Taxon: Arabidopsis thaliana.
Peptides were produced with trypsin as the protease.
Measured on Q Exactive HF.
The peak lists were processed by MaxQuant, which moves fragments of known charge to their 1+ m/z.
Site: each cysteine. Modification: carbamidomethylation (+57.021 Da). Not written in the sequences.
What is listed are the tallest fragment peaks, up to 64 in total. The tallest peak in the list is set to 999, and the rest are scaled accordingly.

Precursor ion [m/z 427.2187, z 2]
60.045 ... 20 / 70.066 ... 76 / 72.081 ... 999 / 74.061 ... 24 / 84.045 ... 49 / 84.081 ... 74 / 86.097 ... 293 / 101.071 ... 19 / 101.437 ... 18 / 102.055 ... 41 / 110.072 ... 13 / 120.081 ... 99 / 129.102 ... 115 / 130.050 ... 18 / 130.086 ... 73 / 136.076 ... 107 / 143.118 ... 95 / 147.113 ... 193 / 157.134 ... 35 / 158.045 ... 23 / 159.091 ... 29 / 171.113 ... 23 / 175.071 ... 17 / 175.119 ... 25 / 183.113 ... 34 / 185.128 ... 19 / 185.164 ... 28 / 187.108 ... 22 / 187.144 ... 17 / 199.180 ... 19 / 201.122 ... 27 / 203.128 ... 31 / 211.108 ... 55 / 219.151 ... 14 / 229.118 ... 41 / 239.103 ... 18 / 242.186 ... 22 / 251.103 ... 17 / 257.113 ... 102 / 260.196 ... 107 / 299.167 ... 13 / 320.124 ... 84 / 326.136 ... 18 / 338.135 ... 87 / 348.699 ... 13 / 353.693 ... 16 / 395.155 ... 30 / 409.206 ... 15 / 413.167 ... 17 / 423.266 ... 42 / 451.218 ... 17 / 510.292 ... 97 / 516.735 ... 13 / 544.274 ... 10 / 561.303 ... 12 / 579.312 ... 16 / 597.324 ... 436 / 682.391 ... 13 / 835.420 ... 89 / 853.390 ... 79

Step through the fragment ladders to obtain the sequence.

Precursor neutral mass is 852.423 Da (m/z 427.2187, charge state 2+).

The y series is read from the C-terminus and starts from water plus a proton (19.018):
y1 147.113: +128.095 = K
y2 260.196: +113.083 = L/I
y4 510.292: +250.096 = possibly S + Y
y5 597.324: +87.032 = S
Remainder from the last y ion to MH+: 256.11 = possibly Q + Q

Here is the b series, read from the N-terminus and starting from a proton (1.007):
b1 158.045: +157.038 = E with the terminal +27.99
b2 257.113: +99.068 = V

Result: (+27.99)-EVS[gap 250.096]LK, incomplete where a mass is shown. Each L may be isoleucine.

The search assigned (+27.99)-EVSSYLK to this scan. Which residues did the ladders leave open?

SY accounts for the 250.096 gap (calc. 250.095).
Its calculated mass is 852.423 Da, and the precursor gives 852.423.

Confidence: high, 85%
Peak assignments:
mz,ion
60.045,immonium S
72.081,immonium V
84.045,immonium E-H2O
84.081,immonium K-NH3
86.097,immonium L/I
102.055,immonium E
129.102,y1-H2O+
130.050,a1+
130.086,y1-NH3+
136.076,immonium Y
147.113,y1+
158.045,b1+
175.071,int SS
187.108,int VS
229.118,a2+
239.103,b2-H2O+
242.186,y2-H2O+
251.103,int SY
257.113,b2+
260.196,y2+
299.167,y5++
320.124,int SSY-H2O
326.136,b3-H2O+
338.135,int SSY
348.699,y6++
413.167,b4-H2O+
451.218,int SSYL
510.292,y4+
579.312,y5-H2O+
597.324,y5+